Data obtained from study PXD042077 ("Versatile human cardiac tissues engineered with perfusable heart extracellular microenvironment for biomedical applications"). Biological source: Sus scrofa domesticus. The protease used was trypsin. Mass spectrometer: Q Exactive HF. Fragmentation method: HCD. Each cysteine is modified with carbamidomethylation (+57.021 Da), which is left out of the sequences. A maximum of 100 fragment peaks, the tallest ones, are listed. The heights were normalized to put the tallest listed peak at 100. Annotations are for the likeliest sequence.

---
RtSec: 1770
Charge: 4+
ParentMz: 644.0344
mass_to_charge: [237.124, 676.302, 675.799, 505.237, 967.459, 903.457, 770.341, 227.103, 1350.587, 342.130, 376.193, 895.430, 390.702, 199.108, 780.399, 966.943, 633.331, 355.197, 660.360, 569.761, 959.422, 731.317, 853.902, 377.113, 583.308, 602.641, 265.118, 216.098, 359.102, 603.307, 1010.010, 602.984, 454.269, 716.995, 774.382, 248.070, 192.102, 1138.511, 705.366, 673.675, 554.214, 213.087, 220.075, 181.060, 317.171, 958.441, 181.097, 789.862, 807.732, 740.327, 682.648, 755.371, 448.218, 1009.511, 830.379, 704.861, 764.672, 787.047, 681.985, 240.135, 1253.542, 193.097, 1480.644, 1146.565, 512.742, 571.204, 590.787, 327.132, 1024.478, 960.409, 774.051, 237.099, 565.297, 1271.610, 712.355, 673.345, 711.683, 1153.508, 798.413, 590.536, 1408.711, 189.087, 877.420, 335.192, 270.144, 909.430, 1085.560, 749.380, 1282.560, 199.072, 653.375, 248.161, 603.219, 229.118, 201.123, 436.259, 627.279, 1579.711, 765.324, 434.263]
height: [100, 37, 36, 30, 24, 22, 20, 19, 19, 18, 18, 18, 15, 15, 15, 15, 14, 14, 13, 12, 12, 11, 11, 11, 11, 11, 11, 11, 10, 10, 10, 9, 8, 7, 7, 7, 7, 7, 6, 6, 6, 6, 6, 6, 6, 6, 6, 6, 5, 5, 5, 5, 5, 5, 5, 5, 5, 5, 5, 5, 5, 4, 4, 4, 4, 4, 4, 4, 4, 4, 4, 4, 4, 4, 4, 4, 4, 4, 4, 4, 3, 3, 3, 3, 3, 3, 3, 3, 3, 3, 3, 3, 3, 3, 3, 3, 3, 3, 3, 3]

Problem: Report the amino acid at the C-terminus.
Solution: Arginine, i.e. R.

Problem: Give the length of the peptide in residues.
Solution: Length: 21 residues.

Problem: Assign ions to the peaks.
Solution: 376.193: y(3), 505.237: y(4), 633.331: y(5), 317.171: y(5)++, 780.399: y(6), 390.702: y(6)++, 895.430: y(7), 448.218: y(7)++, 1024.478: y(8), 512.742: y(8)++, 1138.511: y(9), 569.761: y(9)++, 1253.542: y(10), 627.279: y(10)++, 1350.587: y(11), 675.799: y(11)++, 740.327: y(12)++, 789.862: y(13)++, 853.902: y(14)++, 966.943: y(16)++, 716.995: y(18)+++, 770.341: y(19)+++, 265.118: b(2), 877.420: y(7)-H2O, 731.317: y(12)-H2O++, 909.430: y(15)-H2O++, 958.441: y(16)-NH3++, 237.124: a(2), 199.108: internal-EP-CO, 201.123: internal-VE-CO, 213.087: internal-PD, 220.075: internal-CS-CO, 227.103: internal-EP, 229.118: internal-VE, 248.070: internal-CS, 327.132: internal-PDN, 342.130: internal-EPD, 355.197: internal-PEK, 359.102: internal-CSE-H2O, 377.113: internal-CSE, 454.269: internal-PEKV, 571.204: internal-PDNED, 583.308: internal-PEKVE, 676.302: y(11)++ iso1

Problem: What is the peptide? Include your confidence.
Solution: TYCSEPEKVEPDNEDFKESNR - confident
Another precursor seems to contribute: SQPEDPDPNSVHSVPRGDPEVSTK (4+, m/z 644.31): 216.098: b(2), 248.161: y(2), 335.192: y(3), 434.263: y(4), 660.360: y(6), 1085.560: y(10)